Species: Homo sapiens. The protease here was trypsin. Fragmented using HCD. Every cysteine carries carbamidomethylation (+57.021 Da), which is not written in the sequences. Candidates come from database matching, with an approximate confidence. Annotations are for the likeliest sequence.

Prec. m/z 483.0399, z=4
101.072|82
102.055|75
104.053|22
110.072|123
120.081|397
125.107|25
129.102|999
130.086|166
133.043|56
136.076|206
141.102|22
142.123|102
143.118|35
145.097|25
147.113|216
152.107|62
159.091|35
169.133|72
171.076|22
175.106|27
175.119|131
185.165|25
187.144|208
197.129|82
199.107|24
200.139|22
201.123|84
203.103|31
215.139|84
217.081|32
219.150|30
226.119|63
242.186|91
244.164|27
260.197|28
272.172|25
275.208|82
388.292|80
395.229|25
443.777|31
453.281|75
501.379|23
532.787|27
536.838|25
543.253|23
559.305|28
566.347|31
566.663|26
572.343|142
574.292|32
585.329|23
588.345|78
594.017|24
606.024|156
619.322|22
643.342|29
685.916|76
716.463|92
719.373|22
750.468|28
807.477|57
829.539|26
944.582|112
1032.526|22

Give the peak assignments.
m/z 147.113: y1 +K
m/z 275.208: y2 +K
m/z 388.292: y3 +L
m/z 501.379: y4 +I
m/z 716.463: y6 +SQ
m/z 829.539: y7 +L
m/z 944.582: y8 +D
m/z 536.838: y9^2 +K
m/z 685.916: y12^2 +ANI
m/z 807.477: y14^2 +DK
m/z 572.343: y15^3 +T
m/z 606.024: y16^3 +T
m/z 215.139: b2 +LT
m/z 559.305: b5 +TDK
m/z 129.102: y1-H2O
m/z 130.086: y1-NH3
m/z 197.129: b2-H2O
m/z 187.144: a2
m/z 101.072: immonium Q

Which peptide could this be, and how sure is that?
LTTDKANIKDLSQILKK
Chance of being right: 99%